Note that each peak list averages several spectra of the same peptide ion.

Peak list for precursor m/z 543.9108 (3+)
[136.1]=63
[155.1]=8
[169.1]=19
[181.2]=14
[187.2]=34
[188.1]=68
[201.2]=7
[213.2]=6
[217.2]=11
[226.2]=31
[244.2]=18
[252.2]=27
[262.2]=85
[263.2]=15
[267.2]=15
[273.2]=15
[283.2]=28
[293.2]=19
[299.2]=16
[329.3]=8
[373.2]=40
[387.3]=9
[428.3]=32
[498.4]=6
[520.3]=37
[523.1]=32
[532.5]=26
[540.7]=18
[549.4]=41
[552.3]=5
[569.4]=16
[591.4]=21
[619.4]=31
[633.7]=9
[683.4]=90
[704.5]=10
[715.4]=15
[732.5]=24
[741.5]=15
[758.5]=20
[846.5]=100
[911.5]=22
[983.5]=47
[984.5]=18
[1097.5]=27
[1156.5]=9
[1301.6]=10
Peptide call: NTLGFNHYYEEDK [secure]
Mods: none | Chemical formula: C73H100N18O25 | Monoisotopic mass: 1628.7107 Da | Intensity explained: 55% | Bond coverage: 8 of 12 | Order taken from the database: T2-L3, G4-F5, D12-K13
Peak assignments:
[136.1]=63 (imm(Y))
[155.1]=8 (?)
[169.1]=19 (?)
[181.2]=14 (?)
[187.2]=34 (?)
[188.1]=68 (a(2))
[201.2]=7 (?)
[213.2]=6 (?)
[217.2]=11 (?)
[226.2]=31 (?)
[244.2]=18 (y(2)-H2O)
[252.2]=27 (?)
[262.2]=85 (y(2))
[263.2]=15 (?)
[267.2]=15 (b(5) 2+)
[273.2]=15 (?)
[283.2]=28 (?)
[293.2]=19 (?)
[299.2]=16 (?)
[329.3]=8 (b(3))
[373.2]=40 (y(3)-H2O)
[387.3]=9 (?)
[428.3]=32 (?)
[498.4]=6 (?)
[520.3]=37 (y(4))
[523.1]=32 (?)
[532.5]=26 (?)
[540.7]=18 (?)
[549.4]=41 (y(8) 2+)
[552.3]=5 (?)
[569.4]=16 (?)
[591.4]=21 (?)
[619.4]=31 (?)
[633.7]=9 (?)
[683.4]=90 (y(5))
[704.5]=10 (?)
[715.4]=15 (?)
[732.5]=24 (?)
[741.5]=15 (?)
[758.5]=20 (y(12) 2+)
[846.5]=100 (y(6))
[911.5]=22 (?)
[983.5]=47 (y(7))
[984.5]=18 (y(7) iso1)
[1097.5]=27 (y(8))
[1156.5]=9 (?)
[1301.6]=10 (y(10))

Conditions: Organism of origin: Zea mays. Method used for fragmentation: HCD. Low-resolution MS/MS; allow 0.5 m/z on fragment masses.